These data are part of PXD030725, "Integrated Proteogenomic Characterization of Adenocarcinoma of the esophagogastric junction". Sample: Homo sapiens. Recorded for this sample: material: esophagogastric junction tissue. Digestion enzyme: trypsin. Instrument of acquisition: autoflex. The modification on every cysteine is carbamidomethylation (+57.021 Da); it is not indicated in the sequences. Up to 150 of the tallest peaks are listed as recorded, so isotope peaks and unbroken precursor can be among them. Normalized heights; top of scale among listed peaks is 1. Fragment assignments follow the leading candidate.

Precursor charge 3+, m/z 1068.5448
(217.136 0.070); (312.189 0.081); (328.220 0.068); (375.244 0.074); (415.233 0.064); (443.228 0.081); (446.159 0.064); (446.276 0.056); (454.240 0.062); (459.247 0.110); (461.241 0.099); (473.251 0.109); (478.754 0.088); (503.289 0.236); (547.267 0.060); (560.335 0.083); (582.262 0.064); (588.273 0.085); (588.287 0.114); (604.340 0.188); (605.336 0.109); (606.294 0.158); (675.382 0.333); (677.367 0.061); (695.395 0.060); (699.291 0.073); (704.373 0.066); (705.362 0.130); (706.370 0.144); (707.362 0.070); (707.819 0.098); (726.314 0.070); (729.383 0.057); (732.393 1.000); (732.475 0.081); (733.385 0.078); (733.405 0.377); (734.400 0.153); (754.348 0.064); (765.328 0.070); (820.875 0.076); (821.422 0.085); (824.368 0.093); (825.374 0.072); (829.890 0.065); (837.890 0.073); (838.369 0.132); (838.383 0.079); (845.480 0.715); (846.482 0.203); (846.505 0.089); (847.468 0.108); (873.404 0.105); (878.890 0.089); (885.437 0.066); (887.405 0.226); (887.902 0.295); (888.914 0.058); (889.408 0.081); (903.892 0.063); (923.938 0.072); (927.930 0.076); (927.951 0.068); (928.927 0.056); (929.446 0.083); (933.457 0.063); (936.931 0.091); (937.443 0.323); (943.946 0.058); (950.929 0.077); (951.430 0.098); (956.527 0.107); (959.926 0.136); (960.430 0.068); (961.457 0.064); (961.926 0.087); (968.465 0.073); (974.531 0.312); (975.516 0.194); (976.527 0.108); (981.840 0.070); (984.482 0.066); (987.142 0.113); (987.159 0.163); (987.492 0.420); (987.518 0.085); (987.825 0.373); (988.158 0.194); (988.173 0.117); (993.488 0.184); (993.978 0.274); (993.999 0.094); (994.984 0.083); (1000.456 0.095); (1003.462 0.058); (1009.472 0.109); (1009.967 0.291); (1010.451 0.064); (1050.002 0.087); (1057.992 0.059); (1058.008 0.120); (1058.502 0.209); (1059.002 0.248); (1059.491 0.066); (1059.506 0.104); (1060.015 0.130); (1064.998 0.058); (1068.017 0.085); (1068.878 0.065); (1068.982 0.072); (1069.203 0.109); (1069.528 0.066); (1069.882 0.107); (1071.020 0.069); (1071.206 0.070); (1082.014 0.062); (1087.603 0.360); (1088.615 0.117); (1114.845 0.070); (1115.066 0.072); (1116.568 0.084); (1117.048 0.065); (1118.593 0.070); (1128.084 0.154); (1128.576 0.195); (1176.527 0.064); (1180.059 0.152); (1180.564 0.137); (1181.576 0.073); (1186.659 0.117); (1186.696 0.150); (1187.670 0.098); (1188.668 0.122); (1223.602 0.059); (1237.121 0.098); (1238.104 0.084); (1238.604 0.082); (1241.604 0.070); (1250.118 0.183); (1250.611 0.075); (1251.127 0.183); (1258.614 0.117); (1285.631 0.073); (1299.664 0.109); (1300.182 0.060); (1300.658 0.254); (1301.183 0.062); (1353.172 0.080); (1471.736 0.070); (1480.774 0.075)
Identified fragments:
217.14 a2
312.19 internal-LPT
415.23 a4
443.23 b4
446.28 y4
461.24 internal-PTYV
478.75 y10-18(2+)
503.29 y5
588.29 b5-18
604.34 y6
606.29 b5
675.38 y7
677.37 a6
705.36 b6
732.39 y8
845.48 y9
846.48 y9 isotope
950.93 b18-18(2+)
951.43 b18-18(2+) isotope
956.53 y10-18
959.93 b18(2+)
960.43 b18(2+) isotope
974.53 y10
987.16 y29(3+)
987.49 y29(3+) isotope
987.83 y29(3+) 2nd isotope
988.16 y29(3+) 3rd isotope
1000.46 b19-18(2+)
1009.47 b19(2+)
1050.00 b20-18(2+)
1087.60 y11
1088.62 y11 isotope
1118.59 y22-18(2+)
1180.06 b22(2+)
1180.56 b22(2+) isotope
1186.70 y12
1223.60 b12-18
1241.60 b12
1250.12 y25(2+)
1250.61 y25(2+) isotope
1299.66 y26(2+)
1300.66 b25(2+)
1471.74 y29-17(2+)
Candidates:
#1 MLPTYVGSTPHGTEQGDFVVLELGATGASLR (0.90)
Modified residues: none
Molecular formula: C141H223N37O46S
Monoisotopic mass: 3202.5969 Da
Precursor mass error: +4.9 ppm
Bond coverage: 15 of 30
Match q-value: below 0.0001
Protein match: Hexokinase-3 (HK3, P52790)
Measured neutral mass: 3202.613 Da